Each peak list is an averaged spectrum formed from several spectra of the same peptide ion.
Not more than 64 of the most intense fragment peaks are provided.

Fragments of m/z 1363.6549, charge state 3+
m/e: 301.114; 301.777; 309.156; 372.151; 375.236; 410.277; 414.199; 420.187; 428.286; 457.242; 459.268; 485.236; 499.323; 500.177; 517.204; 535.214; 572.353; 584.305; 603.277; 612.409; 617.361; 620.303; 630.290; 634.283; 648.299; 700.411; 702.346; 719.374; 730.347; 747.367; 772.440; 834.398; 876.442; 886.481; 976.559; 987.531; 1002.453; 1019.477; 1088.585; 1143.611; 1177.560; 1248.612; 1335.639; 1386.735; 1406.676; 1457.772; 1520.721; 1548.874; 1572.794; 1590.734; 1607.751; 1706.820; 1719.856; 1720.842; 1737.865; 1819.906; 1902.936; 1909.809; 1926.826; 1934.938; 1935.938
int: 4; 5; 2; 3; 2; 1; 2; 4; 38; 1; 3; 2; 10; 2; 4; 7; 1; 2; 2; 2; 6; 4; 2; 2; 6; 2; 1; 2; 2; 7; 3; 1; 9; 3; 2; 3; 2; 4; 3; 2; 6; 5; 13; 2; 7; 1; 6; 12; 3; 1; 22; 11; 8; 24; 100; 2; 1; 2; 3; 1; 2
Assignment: YAGQDIVSNASC[Carbamidomethyl]TTNC[Carbamidomethyl]LAPLAKVIN[Deamidated]DN[Deamidated]FGIIEGLM[Oxidation]TTV, very low, 35% or YAGQDIVSNASC[Carbamidomethyl]TTN[Deamidated]C[Carbamidomethyl]LAPLAKVIN[Deamidated]DNFGIIEGLM[Oxidation]TTV, very low, 10% or YAGQDIVSNASC[Carbamidomethyl]TTN[Deamidated]C[Carbamidomethyl]LAPLAKVINDN[Deamidated]FGIIEGLM[Oxidation]TTV, very low, 10%
Too few site-determining ions to place the modification firmly.
Interpreted peaks (best match):
420.187,b4
535.214,b5
648.299,b6
747.367,b7
834.398,b8
1019.477,b10
1926.826,b18
517.204,b5-H2O
630.290,b6-H2O
730.347,b7-NH3
1002.453,b10-NH3
1909.809,b18-NH3
620.303,a6
719.374,a7

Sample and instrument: Source organism: Escherichia coli. Fragmentation by HCD.